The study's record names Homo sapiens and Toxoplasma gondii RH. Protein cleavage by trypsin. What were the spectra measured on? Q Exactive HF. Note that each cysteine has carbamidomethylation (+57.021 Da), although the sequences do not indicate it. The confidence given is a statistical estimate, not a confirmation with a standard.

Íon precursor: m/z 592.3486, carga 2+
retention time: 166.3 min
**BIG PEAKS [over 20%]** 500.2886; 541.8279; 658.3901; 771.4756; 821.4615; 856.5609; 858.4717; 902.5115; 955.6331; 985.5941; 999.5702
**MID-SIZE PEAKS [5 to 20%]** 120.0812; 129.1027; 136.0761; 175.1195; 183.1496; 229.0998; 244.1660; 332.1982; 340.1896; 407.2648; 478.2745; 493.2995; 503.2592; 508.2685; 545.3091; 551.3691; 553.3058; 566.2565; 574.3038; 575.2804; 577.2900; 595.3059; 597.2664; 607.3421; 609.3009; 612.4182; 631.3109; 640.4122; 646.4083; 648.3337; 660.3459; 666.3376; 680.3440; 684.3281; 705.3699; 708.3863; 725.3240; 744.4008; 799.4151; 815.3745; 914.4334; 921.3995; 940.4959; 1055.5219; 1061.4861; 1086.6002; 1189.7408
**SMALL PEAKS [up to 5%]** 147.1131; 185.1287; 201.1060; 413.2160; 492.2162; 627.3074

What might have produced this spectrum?
LAPMILQLER (99%)

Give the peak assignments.
- 175.1195: y1
- 185.1287: b2
- 500.2886: y8++
- 545.3091: y4
- 658.3901: y5
- 771.4756: y6
- 902.5115: y7
- 999.5702: y8

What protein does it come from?
Transmembrane protein (TGVEG_272695, V4Z6Z8, Toxoplasma gondii), residues 77 to 86 (other genes whose proteins hold it: 1).

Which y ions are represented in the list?
y1, y4, y5, y6, y7 and y8.